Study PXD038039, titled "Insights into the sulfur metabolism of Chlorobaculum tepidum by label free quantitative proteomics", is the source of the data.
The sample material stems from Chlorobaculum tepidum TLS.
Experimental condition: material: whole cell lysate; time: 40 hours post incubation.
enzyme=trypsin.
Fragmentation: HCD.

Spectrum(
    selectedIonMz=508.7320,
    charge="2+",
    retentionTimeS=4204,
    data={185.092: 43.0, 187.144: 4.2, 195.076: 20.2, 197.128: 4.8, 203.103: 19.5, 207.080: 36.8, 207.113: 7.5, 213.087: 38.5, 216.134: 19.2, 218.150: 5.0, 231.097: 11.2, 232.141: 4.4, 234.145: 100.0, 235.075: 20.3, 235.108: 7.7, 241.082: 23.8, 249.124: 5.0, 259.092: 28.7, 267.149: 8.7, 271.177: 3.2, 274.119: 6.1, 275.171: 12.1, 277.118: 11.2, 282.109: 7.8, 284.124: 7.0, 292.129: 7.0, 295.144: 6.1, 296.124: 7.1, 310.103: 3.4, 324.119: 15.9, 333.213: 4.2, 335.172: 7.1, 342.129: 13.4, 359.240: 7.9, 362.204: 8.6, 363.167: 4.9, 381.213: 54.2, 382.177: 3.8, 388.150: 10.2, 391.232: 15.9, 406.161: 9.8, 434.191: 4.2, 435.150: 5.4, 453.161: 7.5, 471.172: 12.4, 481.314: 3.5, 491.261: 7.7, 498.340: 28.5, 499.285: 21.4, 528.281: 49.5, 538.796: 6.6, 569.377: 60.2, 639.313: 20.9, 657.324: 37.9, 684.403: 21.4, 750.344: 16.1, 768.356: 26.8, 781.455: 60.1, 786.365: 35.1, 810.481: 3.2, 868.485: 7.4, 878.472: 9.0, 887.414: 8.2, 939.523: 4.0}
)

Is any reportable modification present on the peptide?
None.

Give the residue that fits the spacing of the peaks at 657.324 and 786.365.
Here the gap is 129.041, a match for glutamate (E) with its residue mass of 129.043.

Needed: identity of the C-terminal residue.
Lysine (K).

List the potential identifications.
ETEEFFSK - 0.99

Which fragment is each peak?
234.145: y2 | 381.213: y3 | 528.281: y4 | 213.087: b2-H2O | 657.324: y5 | 786.365: y6 | 259.092: int. EE | 768.356: y6-H2O | 241.082: int. EE-H2O | 639.313: y5-H2O | 203.103: a2 | 216.134: y2-H2O | 342.129: b3-H2O | 471.172: b4-H2O | 277.118: int. EF | 231.097: b2 | 388.150: int. EEF-H2O | 406.161: int. EEF | 267.149: int. FF-CO | 887.414: y7 | 235.108: int. FS | 207.113: int. FS-CO | 295.144: int. FF | 249.124: int. EF-CO | 382.177: int. FFS
Probable second peptide in the scan: M[+15.9949]SPDAPIIR, 2+, precursor 508.27. Ions: 235.075: b2 | 498.340: y4 | 569.377: y5 | 684.403: y6 | 781.455: y7 | 868.485: y8